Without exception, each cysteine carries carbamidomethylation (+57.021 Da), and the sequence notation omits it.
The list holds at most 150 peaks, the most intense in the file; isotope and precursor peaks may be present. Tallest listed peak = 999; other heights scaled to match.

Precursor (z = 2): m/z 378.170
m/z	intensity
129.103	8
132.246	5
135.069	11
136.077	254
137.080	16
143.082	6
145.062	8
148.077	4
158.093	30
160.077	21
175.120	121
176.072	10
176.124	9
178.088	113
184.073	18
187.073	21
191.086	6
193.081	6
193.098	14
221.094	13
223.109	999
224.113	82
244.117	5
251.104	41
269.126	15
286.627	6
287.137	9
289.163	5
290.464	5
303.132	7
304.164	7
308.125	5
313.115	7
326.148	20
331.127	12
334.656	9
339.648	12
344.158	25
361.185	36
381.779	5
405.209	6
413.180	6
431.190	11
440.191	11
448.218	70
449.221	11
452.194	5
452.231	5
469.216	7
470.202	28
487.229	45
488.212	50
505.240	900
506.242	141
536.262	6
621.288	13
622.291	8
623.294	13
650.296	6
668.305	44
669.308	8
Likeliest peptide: SYGSGER
How sure: 0.99
Lower-ranked matches: nothing close
Mods: none | Calculated mass: 754.3246 Da | Intensity explained: 88% | Species: Trichoplusia ni | Stretches of unproven order: none
Identified fragments:
136.077,Imm-Y
137.080,Imm-Y iso1
145.062,internal GS
158.093,y1-NH3
175.120,y1
176.124,y1 iso1
187.073,internal GE
193.098,internal YG-CO
221.094,internal YG
223.109,a2
224.113,a2 iso1
244.117,y5-H2O^2+
251.104,b2
287.137,y2-NH3
304.164,y2
308.125,b3
331.127,internal GSGE
334.656,y6^2+
344.158,y3-NH3
361.185,y3
431.190,y4-NH3
448.218,y4
449.221,y4 iso1
487.229,y5-H2O
488.212,y5-NH3
505.240,y5
506.242,y5 iso1
650.296,y6-H2O
668.305,y6
669.308,y6 iso1

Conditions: The material is from Trichoplusia ni. Conditions of this sample: strain: High Five cells; material: purified recombinant human UBR4/KCMF1/CALM1 complex with copurified insect proteins; extract: HisTrap affinity and size-exclusion purification. Digest: trypsin. Instrument = Orbitrap Exploris 480; fragmentation = HCD.